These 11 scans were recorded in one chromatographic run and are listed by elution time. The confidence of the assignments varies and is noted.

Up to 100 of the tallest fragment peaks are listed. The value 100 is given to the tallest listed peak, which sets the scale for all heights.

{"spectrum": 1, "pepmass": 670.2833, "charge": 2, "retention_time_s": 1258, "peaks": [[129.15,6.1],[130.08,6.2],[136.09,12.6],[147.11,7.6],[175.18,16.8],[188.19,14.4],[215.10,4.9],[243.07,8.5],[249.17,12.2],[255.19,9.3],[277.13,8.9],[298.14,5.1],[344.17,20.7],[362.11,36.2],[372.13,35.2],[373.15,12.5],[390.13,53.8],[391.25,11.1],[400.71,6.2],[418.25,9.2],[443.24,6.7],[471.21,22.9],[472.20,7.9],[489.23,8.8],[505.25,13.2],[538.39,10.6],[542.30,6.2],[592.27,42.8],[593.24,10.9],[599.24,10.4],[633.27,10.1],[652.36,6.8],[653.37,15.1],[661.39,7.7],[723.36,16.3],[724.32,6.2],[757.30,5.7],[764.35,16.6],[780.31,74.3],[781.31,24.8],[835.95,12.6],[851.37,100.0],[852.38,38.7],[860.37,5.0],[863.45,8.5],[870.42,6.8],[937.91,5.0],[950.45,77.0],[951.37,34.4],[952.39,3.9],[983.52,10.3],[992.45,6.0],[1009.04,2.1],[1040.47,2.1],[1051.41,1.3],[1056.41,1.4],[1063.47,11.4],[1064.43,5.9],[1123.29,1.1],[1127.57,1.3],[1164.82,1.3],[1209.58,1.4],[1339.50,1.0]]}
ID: no confident match

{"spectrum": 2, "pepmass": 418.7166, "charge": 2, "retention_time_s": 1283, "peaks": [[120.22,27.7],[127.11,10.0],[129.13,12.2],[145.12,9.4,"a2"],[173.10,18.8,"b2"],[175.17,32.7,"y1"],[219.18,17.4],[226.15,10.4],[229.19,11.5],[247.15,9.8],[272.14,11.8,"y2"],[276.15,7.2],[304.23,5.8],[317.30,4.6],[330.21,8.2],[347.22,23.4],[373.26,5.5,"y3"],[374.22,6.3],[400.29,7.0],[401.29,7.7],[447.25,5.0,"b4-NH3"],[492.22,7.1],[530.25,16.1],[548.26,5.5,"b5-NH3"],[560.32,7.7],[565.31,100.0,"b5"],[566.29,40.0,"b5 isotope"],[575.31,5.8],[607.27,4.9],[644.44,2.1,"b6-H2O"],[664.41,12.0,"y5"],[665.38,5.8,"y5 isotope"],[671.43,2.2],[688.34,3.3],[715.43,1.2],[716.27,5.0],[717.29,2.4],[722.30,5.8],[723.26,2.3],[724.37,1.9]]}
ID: DGYKTPR
ID confidence: 0.40
Close rivals: none in contention

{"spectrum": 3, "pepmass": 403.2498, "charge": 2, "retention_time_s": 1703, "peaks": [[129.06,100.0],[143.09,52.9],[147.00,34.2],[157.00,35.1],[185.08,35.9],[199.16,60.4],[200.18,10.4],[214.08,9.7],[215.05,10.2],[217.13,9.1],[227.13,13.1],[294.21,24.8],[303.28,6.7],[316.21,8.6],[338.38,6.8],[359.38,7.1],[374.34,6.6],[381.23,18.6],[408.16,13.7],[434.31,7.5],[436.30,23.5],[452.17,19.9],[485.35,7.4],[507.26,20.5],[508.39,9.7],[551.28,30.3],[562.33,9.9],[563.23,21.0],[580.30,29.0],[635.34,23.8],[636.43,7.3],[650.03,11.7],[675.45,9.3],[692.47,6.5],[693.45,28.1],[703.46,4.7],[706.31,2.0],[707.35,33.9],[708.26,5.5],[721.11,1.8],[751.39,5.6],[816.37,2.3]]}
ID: no reliable match

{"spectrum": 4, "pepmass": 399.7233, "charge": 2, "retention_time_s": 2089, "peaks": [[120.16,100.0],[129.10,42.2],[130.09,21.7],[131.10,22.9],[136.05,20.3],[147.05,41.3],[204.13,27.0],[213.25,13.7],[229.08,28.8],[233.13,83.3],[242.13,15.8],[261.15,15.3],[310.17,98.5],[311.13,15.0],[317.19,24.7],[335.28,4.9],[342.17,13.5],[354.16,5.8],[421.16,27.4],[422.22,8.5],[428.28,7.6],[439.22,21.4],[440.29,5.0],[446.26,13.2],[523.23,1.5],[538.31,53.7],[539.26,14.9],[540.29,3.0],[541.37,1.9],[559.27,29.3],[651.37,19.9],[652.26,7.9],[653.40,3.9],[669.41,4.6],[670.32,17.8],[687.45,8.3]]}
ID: unidentified

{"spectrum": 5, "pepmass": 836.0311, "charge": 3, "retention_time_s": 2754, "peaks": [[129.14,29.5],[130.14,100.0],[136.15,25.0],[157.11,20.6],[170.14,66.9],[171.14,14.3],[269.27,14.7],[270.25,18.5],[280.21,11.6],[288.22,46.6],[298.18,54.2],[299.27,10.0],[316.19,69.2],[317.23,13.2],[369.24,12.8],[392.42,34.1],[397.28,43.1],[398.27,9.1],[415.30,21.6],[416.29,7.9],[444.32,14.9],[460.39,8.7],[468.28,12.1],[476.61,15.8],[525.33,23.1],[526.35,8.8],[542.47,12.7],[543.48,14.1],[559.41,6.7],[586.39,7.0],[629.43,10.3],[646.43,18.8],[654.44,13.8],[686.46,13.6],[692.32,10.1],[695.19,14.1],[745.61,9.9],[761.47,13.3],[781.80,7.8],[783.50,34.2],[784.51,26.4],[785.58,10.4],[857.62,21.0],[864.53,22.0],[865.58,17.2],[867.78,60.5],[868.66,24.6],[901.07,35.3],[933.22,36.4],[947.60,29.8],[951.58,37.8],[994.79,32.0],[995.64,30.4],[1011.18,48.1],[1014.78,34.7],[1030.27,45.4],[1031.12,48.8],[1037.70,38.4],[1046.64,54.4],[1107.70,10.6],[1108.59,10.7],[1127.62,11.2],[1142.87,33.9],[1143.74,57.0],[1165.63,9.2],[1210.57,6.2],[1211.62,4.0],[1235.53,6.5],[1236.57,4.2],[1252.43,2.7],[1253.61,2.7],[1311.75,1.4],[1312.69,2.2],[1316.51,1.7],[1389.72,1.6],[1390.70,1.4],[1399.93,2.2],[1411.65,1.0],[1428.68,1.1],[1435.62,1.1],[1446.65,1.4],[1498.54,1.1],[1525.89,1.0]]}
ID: no peptide assigned

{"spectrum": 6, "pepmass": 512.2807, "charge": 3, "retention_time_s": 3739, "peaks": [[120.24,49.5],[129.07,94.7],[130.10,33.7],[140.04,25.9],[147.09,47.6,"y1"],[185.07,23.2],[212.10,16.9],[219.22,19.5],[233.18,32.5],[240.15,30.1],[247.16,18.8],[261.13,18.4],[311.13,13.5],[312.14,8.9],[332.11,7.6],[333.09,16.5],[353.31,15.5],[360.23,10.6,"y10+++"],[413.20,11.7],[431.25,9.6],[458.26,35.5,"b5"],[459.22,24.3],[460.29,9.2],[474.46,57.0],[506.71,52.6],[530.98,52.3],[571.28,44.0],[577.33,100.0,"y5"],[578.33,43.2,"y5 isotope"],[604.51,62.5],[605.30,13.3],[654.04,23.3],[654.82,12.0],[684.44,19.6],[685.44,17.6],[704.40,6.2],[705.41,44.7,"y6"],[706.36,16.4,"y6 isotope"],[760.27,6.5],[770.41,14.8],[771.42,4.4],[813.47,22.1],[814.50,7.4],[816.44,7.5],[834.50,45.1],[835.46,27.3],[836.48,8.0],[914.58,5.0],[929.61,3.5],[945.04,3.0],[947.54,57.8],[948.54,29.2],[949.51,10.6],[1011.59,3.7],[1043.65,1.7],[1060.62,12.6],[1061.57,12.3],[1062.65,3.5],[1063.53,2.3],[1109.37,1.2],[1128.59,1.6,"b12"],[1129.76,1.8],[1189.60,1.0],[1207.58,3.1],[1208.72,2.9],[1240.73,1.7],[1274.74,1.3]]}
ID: GAKNSETAAKVALM(+15.99)K
ID confidence: 0.55
Close rivals: none in contention

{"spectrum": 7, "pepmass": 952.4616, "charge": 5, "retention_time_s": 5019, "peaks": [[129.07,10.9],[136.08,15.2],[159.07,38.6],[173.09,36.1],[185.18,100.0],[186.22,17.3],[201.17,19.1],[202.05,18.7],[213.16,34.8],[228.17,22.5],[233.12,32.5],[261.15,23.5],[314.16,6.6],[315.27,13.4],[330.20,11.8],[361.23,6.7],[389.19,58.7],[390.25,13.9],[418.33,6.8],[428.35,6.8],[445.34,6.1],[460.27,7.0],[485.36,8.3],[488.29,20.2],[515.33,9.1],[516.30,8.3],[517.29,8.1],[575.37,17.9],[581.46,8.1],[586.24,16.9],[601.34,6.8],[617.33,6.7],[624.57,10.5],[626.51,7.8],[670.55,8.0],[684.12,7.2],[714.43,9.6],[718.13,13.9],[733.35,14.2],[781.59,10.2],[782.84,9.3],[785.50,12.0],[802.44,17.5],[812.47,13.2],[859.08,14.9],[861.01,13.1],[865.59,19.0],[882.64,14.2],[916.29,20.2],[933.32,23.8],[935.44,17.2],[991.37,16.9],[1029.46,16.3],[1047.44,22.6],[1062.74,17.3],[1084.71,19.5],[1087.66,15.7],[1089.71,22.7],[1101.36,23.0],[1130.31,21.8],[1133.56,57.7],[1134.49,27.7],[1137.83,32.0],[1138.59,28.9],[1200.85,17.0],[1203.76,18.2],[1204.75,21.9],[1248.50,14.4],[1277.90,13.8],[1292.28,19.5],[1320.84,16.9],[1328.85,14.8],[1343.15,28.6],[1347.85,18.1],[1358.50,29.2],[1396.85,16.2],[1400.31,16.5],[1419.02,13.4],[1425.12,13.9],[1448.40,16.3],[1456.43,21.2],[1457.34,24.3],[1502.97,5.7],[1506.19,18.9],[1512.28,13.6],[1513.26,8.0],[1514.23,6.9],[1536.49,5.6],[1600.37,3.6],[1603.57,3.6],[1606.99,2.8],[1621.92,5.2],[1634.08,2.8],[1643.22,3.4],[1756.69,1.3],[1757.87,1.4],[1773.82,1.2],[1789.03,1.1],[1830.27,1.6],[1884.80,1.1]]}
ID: no reliable match

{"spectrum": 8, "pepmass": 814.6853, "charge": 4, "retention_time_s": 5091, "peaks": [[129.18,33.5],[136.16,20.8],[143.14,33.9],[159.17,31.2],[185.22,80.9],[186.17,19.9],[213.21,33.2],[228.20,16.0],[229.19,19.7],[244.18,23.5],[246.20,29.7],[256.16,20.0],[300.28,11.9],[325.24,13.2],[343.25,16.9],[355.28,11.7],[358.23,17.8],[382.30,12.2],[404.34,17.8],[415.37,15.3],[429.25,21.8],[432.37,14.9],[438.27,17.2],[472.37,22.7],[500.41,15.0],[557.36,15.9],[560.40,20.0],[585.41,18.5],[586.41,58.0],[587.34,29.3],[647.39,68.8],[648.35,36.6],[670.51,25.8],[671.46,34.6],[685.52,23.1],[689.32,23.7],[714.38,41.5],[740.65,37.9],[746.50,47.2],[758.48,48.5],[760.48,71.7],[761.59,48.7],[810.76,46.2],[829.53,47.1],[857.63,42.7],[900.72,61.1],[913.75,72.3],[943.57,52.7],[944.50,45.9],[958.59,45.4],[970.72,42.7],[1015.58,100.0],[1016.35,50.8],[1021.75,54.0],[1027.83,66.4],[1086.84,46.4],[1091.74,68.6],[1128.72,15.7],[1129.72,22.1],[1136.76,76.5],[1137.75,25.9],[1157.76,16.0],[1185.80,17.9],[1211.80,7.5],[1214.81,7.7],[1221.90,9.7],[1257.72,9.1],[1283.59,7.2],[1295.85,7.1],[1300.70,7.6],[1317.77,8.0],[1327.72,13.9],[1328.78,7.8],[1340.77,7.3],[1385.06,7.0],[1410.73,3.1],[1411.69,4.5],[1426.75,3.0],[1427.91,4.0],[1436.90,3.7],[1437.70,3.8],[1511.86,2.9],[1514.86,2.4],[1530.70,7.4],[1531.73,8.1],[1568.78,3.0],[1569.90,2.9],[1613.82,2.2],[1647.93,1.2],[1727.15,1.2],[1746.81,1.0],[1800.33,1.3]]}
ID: unidentified

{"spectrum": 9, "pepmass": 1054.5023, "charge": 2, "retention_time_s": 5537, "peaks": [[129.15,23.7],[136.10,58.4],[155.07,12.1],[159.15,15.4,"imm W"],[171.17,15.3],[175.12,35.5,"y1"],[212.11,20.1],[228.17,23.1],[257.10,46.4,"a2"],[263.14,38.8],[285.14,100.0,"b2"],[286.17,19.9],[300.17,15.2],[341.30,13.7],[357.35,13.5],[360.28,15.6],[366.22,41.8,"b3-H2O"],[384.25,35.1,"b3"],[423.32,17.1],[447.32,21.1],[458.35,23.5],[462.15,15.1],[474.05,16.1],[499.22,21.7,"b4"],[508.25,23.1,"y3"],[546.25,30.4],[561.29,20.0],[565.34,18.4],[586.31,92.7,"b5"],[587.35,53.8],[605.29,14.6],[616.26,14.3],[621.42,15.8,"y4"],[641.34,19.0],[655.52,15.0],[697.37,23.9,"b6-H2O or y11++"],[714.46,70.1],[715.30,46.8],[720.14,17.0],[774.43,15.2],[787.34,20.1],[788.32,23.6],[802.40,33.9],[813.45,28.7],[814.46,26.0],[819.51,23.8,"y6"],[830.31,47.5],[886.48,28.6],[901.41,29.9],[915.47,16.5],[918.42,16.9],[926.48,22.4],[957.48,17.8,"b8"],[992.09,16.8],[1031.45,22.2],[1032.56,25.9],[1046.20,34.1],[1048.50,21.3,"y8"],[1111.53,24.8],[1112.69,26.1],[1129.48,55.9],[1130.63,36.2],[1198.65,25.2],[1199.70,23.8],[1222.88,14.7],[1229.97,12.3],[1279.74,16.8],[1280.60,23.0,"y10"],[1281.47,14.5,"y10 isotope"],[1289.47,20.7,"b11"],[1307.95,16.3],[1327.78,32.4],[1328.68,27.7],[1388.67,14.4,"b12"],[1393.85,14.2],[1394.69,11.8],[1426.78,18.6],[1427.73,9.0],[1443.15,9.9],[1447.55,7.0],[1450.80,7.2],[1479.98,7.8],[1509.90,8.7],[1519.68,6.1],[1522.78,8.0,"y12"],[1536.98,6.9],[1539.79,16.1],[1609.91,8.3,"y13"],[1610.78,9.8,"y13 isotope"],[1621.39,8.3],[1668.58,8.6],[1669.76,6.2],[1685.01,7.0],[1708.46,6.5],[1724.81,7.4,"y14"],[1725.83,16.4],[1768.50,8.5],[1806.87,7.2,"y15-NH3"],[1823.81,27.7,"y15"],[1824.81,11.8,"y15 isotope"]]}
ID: HFVDSELECNDVVLFWR
ID confidence: 0.90
Close rivals: none in contention

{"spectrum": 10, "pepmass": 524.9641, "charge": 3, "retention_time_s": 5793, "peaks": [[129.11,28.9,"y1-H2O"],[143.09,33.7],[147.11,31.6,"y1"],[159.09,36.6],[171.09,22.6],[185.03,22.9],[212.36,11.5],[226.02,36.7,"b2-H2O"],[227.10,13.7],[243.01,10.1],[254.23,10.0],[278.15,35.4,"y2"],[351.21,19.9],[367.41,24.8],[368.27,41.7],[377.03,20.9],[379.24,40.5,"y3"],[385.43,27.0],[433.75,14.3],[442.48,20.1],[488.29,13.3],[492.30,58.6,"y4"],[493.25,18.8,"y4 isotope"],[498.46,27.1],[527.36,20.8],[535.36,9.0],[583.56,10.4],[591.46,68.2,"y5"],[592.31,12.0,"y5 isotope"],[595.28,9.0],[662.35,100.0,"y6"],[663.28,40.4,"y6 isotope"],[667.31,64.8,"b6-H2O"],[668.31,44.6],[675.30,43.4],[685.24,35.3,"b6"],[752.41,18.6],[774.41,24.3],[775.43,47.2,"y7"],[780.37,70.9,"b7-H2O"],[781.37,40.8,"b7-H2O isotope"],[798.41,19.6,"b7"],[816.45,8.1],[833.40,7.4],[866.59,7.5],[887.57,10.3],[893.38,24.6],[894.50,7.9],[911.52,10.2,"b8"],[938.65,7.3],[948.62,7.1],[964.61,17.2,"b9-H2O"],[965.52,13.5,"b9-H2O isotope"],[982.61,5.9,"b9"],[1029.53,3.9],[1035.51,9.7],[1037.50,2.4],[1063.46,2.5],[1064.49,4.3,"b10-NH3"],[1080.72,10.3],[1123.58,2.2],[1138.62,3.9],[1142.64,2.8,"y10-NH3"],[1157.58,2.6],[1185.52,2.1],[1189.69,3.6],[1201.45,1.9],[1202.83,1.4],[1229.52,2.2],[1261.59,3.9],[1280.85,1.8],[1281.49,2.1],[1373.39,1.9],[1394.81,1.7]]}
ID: ENGLRDILAVLTMK
ID confidence: 0.99
Close rivals: none in contention
Intensity explained: 54%

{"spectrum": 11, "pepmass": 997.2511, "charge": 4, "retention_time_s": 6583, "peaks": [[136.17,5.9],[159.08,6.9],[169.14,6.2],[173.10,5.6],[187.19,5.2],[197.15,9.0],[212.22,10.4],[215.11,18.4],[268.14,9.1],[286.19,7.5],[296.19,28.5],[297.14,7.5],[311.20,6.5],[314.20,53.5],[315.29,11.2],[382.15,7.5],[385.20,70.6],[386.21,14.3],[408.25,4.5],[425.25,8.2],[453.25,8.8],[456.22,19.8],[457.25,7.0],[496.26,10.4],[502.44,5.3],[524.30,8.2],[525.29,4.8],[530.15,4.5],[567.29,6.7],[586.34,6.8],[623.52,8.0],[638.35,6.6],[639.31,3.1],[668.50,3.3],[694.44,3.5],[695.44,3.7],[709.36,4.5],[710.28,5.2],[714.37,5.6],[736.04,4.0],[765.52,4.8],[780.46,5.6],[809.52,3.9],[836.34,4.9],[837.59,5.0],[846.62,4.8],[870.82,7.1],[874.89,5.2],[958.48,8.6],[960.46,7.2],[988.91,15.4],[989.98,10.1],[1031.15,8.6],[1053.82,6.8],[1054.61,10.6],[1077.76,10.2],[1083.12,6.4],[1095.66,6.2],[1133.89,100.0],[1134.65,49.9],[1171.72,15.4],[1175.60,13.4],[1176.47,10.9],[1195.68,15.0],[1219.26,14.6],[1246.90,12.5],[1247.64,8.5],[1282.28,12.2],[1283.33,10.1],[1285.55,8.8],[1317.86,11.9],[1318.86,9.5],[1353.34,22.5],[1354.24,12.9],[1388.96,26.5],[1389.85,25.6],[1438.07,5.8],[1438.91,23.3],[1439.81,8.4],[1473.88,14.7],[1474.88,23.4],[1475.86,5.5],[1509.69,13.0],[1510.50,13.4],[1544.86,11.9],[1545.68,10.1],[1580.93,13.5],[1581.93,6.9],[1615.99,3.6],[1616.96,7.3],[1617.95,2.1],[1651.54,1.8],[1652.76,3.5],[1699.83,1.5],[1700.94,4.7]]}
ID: no confident match

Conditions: Species sampled: Homo sapiens. The study asks whether the two splice isoforms of CDC42, the ubiquitous (CDC42u) and the brain isoform (CDC42b), bind different partners. GFP-tagged constitutively active forms of each isoform, and a GFP-only control, were expressed in HEK cells and pulled down with GFP-Trap beads. Co-precipitated proteins were identified by LC-MS/MS with 4 replicates per condition. Sample conditions: strain: HEK; material: cell lysate; extract: GFP-Trap immunoprecipitation, on-bead trypsin/LysC digest; time: 2 days after transfection. Protein digestion was performed with trypsin. Mass spectrometer: Orbitrap Fusion. Fragmentation method: HCD. The fragment scans are low resolution (about ±0.5 m/z).